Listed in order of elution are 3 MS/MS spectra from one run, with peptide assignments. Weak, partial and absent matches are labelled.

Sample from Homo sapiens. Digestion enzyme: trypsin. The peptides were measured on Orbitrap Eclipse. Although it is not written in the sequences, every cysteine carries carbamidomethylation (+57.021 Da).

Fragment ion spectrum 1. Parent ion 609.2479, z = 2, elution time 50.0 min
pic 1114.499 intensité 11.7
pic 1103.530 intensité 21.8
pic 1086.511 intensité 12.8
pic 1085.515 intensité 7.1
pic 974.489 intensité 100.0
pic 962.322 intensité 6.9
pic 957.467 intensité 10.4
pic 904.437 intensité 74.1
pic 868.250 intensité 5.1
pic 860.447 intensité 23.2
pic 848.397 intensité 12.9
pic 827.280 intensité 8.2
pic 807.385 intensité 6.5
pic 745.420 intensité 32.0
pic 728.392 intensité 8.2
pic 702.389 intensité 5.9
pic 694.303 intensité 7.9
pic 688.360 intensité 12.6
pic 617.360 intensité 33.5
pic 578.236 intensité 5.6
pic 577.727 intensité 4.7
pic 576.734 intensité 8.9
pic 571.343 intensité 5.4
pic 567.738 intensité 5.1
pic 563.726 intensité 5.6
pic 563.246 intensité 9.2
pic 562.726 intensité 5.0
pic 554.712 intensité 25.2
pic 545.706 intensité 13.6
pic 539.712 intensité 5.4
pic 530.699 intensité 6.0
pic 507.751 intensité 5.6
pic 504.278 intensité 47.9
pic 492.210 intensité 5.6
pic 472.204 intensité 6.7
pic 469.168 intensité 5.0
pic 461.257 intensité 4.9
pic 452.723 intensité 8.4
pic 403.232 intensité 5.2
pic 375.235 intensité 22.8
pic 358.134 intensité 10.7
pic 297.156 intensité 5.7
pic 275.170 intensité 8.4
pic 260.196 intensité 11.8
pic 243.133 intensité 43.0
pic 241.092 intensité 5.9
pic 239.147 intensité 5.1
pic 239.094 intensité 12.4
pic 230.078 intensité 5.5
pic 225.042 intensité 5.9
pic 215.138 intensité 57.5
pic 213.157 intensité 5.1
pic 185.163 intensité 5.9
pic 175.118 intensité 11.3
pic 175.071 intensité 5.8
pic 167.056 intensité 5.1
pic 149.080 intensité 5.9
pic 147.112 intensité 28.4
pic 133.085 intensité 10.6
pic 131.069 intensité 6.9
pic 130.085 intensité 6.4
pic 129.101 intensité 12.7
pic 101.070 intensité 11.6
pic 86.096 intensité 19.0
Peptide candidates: no confident match
Neutral mass: 1216.481 Da
Seems to contain ions of: LENDQIESLR, charge 2, m/z 608.81; its peaks: y1 = 175.118, b2 = 243.133, y3 = 375.235, b4 = 472.204, y4 = 504.278, y5 = 617.360, y6 = 745.420, y7 = 860.447, y8 = 974.489, y9 = 1103.530

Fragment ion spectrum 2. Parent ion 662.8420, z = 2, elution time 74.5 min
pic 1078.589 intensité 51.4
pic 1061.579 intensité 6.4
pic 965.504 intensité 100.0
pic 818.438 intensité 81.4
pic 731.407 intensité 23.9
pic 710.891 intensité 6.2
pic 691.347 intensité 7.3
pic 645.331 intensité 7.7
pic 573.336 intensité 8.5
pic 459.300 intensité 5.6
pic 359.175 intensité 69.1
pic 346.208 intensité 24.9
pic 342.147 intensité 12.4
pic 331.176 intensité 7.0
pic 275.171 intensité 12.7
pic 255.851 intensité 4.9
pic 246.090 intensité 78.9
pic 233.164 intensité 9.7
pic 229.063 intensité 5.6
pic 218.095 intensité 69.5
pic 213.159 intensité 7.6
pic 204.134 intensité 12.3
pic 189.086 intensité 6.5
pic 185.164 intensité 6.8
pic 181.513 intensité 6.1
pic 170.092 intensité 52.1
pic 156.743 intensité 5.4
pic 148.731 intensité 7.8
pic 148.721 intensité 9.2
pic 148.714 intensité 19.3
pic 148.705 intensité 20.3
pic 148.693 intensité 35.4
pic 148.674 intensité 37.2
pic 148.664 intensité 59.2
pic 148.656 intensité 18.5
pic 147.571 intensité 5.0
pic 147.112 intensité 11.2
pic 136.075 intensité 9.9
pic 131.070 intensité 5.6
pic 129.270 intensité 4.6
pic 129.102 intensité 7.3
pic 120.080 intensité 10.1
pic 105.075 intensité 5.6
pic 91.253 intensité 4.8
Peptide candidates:
- NMLFSGTNIAAGK with an M+1 precursor, probability 0.90
Neutral mass: 1323.669 Da (M+1 peak)
Explained peaks: y10 = 965.504, y9 = 818.438, b2 = 246.090, a2 = 218.095, b3 = 359.175, y11 = 1078.589, y4 = 346.208, y8 = 731.407, y3 = 275.171, b3-NH3 = 342.147, y2 = 204.134, y1 = 147.112, F immonium = 120.080, y6 = 573.336, y1-H2O = 129.102, a3 = 331.176, b2-NH3 = 229.063

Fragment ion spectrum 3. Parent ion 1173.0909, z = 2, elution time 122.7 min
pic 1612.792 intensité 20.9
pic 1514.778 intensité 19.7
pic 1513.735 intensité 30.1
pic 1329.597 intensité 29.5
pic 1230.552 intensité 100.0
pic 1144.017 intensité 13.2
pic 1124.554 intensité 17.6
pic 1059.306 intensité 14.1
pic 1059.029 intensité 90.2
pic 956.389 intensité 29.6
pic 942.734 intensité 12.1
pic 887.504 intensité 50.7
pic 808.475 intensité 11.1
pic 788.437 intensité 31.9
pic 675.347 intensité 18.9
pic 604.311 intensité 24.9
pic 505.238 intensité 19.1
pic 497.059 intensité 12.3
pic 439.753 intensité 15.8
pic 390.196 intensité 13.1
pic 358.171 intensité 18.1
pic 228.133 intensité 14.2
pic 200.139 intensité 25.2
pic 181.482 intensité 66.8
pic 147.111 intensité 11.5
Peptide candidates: unknown
Neutral mass: 2344.167 Da